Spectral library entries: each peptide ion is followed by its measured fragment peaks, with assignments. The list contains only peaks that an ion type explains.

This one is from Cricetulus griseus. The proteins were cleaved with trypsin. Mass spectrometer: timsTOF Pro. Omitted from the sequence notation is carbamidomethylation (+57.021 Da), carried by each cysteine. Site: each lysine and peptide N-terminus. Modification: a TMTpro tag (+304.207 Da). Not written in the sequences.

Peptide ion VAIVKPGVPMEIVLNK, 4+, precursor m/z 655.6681
102.056 , 0.04 "immonium E"
305.212 , 0.08 "cleaved tag"
358.142 , 0.14 "int(PME)"
404.282 , 0.07 "b1"
451.319 , 0.11 "y1"
471.227 , 0.04 "int(PMEI)"
475.321 , 0.21 "b2"
548.334 , 0.05 "y2-NH3"
565.360 , 0.37 "y2"
587.382 , 0.07 "int(KPG)"
588.401 , 0.38 "b3"
678.443 , 0.25 "y3"
777.516 , 0.07 "y4"
865.540 , 0.04 "b11 2+"
890.610 , 0.06 "y5"
1119.783 , 1.00 "b5"
1273.836 , 0.47 "b7"
1344.920 , 0.31 "a8"
1372.912 , 0.93 "b8"
1601.025 , 0.18 "b10"
P(correct): 99%

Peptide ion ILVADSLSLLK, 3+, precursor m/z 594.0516
305.213 , 0.13 "cleaved tag"
390.311 , 0.36 "a1"
418.300 , 0.31 "b1"
451.324 , 0.25 "y1"
531.383 , 0.78 "b2"
564.405 , 0.22 "y2"
630.448 , 1.00 "b3"
701.491 , 0.24 "b4"
816.513 , 0.32 "b5"
859.581 , 0.06 "y5-H2O"
885.531 , 0.19 "b6-H2O"
903.541 , 0.08 "b6"
1016.643 , 0.03 "b7"
1085.646 , 0.07 "b8-H2O"
P(correct): 99%